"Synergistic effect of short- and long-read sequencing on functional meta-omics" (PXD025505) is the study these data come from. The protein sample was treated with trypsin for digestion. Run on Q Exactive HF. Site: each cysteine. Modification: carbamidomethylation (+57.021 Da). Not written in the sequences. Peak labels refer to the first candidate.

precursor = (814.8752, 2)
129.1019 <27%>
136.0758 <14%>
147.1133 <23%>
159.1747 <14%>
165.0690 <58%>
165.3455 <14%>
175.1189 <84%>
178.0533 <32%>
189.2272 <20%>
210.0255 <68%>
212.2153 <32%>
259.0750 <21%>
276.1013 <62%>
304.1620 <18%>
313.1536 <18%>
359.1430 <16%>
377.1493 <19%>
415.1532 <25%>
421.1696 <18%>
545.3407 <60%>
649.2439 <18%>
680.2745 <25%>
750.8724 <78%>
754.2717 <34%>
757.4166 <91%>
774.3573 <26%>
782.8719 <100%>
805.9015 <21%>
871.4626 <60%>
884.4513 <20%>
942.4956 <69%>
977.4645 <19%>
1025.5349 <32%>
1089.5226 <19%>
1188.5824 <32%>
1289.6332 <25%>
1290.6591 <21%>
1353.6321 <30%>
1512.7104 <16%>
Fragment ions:
175.1189	y1
304.1620	y2
545.3407	y4
757.4166	y6
871.4626	y7
942.4956	y8
1089.5226	y9
1353.6321	y11
276.1013	b2
377.1493	b3
1025.5349	y9-CH4SO
259.0750	b2-NH3
359.1430	b3-H2O
782.8719	parent-CH4SO²⁺
136.0758	Y immonium
Best hit: M[Oxidation]QTYM[Oxidation]ANPDKIER
Confidence: 0.99
Molecular formula: C67H109N19O24S2
Error: +1.5 ppm
Share of listed intensity explained: 50%
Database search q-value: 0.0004
Measured neutral mass: 1627.736 Da
Order not fixed by the main ion series: M1-Q2, P8-D9, K10-I11